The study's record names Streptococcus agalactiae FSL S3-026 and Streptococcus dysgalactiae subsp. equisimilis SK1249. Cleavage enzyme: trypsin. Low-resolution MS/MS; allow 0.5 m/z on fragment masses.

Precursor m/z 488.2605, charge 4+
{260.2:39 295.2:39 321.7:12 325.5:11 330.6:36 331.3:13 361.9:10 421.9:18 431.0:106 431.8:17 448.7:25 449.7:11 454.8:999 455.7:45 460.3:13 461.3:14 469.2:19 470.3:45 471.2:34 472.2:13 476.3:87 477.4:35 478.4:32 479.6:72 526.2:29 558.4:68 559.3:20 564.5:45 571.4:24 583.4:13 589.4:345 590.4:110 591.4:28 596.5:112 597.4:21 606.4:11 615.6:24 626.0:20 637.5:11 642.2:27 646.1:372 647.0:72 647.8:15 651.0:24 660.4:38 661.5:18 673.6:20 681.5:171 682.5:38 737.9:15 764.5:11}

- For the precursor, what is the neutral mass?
  Taking the proton mass 1.00728 off the m/z and then multiplying by 4 gives 1949.013 Da.

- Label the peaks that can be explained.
  m/z 260.2: y(2) +IK
m/z 476.3: y(4) +TD
m/z 589.4: y(5) +L
m/z 660.4: y(6) +A
m/z 615.6: y(11)++
m/z 651.0: y(12)++ +A
m/z 596.5: b(11)++
m/z 646.1: b(12)++ +V
m/z 431.0: b(12)+++
m/z 681.5: b(13)++ +A
m/z 454.8: b(13)+++
m/z 571.4: y(5)-H2O
m/z 477.4: y(4) 13C
m/z 590.4: y(5) 13C
m/z 661.5: y(6) 13C

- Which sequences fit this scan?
  GKEGYDADKLNVALTDIK (confidence 0.99)

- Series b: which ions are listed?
  b11, b12 and b13.

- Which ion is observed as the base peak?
  It is b(13)+++ at m/z 454.8: the first 13 residues (GKEGYDADKLNVA), charge 3+.

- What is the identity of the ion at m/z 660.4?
  At m/z 660.4: y(6), corresponding to the last 6 residues (ALTDIK), charge 1+.

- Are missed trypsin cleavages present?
  2 found, after K2 and K9.